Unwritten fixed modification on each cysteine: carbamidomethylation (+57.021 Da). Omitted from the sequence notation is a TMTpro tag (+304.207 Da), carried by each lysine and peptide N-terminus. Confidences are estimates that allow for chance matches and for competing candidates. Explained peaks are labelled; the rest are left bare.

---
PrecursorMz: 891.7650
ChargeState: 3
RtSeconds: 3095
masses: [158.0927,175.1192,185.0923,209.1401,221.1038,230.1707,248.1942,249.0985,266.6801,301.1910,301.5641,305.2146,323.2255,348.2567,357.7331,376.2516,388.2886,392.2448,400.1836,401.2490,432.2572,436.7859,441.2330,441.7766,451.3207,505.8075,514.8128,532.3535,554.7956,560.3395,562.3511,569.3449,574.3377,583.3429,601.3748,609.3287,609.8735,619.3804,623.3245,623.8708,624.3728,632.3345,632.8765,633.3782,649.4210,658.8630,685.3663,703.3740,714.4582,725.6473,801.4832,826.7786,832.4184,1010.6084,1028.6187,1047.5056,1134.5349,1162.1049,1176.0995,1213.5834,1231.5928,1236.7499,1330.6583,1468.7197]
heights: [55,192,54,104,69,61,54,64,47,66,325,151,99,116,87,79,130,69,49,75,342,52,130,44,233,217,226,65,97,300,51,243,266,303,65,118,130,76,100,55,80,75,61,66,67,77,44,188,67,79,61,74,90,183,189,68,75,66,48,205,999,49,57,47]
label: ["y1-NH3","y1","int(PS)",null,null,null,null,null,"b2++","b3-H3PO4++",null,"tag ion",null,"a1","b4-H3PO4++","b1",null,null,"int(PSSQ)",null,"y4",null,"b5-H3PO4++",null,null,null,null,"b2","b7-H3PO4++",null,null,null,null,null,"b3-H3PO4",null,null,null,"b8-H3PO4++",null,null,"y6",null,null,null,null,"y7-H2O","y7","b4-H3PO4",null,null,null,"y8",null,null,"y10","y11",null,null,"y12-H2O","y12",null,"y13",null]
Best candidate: ARS[Phospho]LS[Phospho]VQHVPSSQEAAEGSIR (70%); or ARS[Phospho]LSVQHVPS[Phospho]SQEAAEGSIR (30%)
The doubt is over which residue is modified.
Species: Mus musculus
Precursor neutral mass: 2672.273 Da

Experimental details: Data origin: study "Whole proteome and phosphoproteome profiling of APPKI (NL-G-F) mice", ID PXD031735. The sample is from Mus musculus. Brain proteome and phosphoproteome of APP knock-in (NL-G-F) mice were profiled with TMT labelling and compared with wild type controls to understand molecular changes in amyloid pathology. Sample details: material: brain. The protein sample was treated with trypsin for digestion. For these measurements the instrument was Q Exactive HF and fragmentation was done by HCD.